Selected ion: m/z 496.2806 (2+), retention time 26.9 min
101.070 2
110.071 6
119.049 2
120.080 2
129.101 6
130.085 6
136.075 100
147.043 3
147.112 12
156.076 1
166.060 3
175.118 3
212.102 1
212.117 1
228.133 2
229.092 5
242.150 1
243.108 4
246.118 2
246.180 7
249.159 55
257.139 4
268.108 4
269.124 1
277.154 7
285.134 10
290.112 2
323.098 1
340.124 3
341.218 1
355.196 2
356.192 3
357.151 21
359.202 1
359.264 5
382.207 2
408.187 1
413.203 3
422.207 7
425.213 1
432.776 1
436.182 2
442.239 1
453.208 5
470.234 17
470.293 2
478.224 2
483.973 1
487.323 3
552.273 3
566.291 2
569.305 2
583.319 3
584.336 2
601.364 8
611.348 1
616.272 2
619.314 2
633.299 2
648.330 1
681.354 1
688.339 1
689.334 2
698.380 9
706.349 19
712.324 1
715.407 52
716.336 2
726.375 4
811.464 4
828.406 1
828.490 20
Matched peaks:
101.070: imm. Q
129.101: y1-H2O
130.085: y1-NH3
136.075: imm. Y
147.112: y1
228.133: LN internal
229.092: NN internal
242.150: QI internal
243.108: NQ internal
246.180: y2
249.159: a2
277.154: b2
341.218: QIV internal
356.192: NQI internal
357.151: NNQ internal
359.264: y3
470.234: LNNQ internal
470.293: y4-NH3
487.323: y4
584.336: y5-NH3
601.364: y5
616.272: b5-NH3
633.299: b5
698.380: y6-NH3
715.407: y6
811.464: y7-NH3
828.490: y7
Top hit: YLNNQIVK
Estimated confidence: 99%
Formula: C45H74N12O13
Monoisotopic mass: 990.5498 Da
Mass error: -3.2 ppm
Explained intensity: 74%
Backbone bonds with an ion: 7 of 7
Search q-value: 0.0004
From protein: histidine kinase (Fjoh_3354, A5FEK4)
Protein positions: 121-128
Protein's organism: Flavobacterium johnsoniae
Measured neutral mass: 990.547 Da

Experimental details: Sample: Flavobacterium johnsoniae UW101. The sample: strain: UW101; extract: SDS-PAGE gel bands, trypsin digest. The proteins were cleaved with trypsin. The mass spectrometer used for acquisition was Orbitrap Fusion Lumos.